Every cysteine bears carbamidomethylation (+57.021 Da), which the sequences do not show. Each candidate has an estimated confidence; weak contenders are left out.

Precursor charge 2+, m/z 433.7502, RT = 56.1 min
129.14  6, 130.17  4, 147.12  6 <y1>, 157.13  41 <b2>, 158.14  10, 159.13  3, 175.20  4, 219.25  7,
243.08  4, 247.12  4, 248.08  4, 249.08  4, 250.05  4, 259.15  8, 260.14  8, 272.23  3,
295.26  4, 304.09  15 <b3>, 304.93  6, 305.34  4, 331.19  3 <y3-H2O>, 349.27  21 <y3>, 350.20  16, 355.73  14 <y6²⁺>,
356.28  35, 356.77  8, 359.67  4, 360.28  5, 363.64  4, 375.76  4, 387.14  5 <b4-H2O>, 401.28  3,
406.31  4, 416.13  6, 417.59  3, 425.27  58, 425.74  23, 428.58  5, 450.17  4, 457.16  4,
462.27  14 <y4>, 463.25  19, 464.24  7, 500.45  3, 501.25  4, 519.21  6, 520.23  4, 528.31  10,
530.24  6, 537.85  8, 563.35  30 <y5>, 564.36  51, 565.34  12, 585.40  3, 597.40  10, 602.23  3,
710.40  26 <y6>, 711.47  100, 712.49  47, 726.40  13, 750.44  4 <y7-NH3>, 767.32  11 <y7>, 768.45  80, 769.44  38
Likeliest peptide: VGFTITTK
Chance of being right: 99%
PTMs: none | Error: -5.8 ppm | Share of listed intensity explained: 21% | Bond coverage: 6 of 7 | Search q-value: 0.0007 | Protein: Gfo/Idh/MocA-like oxidoreductase N-terminal domain-containing protein (AB1Y20_000186, A0AB34K8N8) | Location: 278-285 | Neutral mass: 865.486 Da | Residues the ladder does not order: none

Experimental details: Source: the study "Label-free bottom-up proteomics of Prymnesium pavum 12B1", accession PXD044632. The origin of the sample is Prymnesium parvum. The sample: strain: 12B1; material: lyophilized cell pellet; extract: tryptic peptides (urea/SDS lysate). Proteolytic enzyme: trypsin. Which instrument and fragmentation? Orbitrap Fusion and CID. Low-resolution MS/MS; allow 0.5 m/z on fragment masses.